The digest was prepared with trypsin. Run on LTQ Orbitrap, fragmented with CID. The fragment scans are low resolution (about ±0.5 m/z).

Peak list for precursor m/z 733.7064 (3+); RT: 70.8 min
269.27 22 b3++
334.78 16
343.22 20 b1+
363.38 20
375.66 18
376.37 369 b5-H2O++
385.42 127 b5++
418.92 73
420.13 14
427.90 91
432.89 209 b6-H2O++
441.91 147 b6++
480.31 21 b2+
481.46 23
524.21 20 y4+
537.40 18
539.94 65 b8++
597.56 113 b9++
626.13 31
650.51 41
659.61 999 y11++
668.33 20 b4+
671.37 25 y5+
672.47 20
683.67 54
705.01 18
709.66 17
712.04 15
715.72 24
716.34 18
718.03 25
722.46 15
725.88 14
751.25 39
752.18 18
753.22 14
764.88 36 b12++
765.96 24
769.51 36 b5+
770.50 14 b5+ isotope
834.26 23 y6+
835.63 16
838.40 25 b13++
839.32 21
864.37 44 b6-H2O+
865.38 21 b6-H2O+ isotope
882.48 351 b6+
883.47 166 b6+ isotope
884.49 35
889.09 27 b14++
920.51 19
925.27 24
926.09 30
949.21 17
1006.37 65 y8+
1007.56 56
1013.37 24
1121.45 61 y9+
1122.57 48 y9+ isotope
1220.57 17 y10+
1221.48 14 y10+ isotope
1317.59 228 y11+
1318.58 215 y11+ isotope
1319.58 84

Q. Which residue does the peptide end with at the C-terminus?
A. R (arginine).

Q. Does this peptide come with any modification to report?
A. Yes. To report: a TMT 6/10/11-plex tag on the N-terminus.

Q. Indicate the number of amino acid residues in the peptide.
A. 17 residues.

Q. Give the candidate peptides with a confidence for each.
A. (+229.16)-IHGMTIPVDGDYFTFTR
Match probability: 99%

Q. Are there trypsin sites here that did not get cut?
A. Count: 0.

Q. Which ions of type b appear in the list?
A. b1, b2, b3, b4, b5, b6, b8, b9, b12, b13 and b14.